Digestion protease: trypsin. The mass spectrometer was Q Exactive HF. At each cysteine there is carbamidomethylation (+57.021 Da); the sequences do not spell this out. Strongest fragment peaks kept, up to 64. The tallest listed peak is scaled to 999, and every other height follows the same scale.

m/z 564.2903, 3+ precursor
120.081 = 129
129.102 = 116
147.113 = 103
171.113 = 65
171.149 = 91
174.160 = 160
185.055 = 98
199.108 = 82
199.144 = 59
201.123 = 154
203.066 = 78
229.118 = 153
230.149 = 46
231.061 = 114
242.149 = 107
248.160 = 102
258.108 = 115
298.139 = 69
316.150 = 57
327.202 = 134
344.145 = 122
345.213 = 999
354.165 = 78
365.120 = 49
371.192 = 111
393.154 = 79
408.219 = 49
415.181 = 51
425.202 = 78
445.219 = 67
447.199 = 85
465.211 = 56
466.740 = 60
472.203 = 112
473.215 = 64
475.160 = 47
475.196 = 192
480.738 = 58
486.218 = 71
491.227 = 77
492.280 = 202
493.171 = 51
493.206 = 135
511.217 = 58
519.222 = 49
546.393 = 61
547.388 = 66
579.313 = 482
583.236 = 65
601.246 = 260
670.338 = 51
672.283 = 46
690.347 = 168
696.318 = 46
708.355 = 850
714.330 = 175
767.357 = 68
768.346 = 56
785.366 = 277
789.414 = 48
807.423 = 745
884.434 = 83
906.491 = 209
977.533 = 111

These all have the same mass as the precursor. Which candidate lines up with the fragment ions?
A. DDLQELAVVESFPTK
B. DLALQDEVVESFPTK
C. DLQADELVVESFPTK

It's A: DDLQELAVVESFPTK.

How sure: 99%
Labelled peaks: y1 at 147.113; y2 at 248.160; y3 at 345.213; y4 at 492.280; y5 at 579.313; y6 at 708.355; y7 at 807.423; y8 at 906.491; y9 at 977.533; b2 at 231.061; b3 at 344.145; b4 at 472.203; b5 at 601.246; b6 at 714.330; b7 at 785.366; b8 at 884.434; y1-18 at 129.102; y2-18 at 230.149; y3-18 at 327.202; y6-18 at 690.347; y7-18 at 789.414; b5-18 at 583.236; b6-18 at 696.318; b7-18 at 767.357; b7-17 at 768.346; a2 at 203.066; a3 at 316.150; int(AV) at 171.113; int(VV-28) at 171.149; int(PT) at 199.108; int(VV) at 199.144; int(DL-28) at 201.123; int(DL) at 229.118; int(LQ) at 242.149; int(QE) at 258.108; int(LQE) at 371.192; int(DLQE) at 486.218; Imm-F at 120.081